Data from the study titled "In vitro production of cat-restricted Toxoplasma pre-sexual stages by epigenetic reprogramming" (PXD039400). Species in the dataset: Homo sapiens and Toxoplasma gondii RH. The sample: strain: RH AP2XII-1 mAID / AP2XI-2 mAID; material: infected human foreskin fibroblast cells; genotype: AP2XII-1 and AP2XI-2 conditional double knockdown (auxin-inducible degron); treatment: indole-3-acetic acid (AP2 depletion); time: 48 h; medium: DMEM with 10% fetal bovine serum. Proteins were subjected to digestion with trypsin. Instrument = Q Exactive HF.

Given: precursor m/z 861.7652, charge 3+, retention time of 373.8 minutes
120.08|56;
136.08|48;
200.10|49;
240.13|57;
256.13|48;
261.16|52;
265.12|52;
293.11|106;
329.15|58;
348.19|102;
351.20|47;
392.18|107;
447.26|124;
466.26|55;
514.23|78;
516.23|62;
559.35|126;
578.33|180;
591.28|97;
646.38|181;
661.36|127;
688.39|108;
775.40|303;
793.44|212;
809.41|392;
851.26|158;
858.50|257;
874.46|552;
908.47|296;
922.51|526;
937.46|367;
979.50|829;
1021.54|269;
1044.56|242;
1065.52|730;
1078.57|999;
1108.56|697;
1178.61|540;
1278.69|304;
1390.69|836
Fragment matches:
* 261.16 = y3 +GGK
* 348.19 = y4 +S
* 447.26 = y5 +V
* 661.36 = y7 +DV
* 775.40 = y8 +N
* 874.46 = y9 +V
* 1021.54 = y10 +F
* 1108.56 = y11 +S
* 293.11 = b2 +YE
* 392.18 = b3 +V
* 265.12 = a2
* 256.13 = int PAS
* 329.15 = int VND
* 120.08 = imm(F)
* 136.08 = imm(Y)
Assignment: YEVMSGPLTPASLESFVNDVVSGGK
Conf.: 0.90
Lower-ranked matches: none close
Elemental formula: C114H179N27O39S
Error: +6.3 ppm
Share of listed intensity explained: 26%
Protein match: DnaJ domain-containing protein (BN1205_044750, V4ZD10)
Observed mass: 2582.274 Da
Residues whose order the peaks leave open: Y1-E2, M4-E14, D19-V20, G23-K25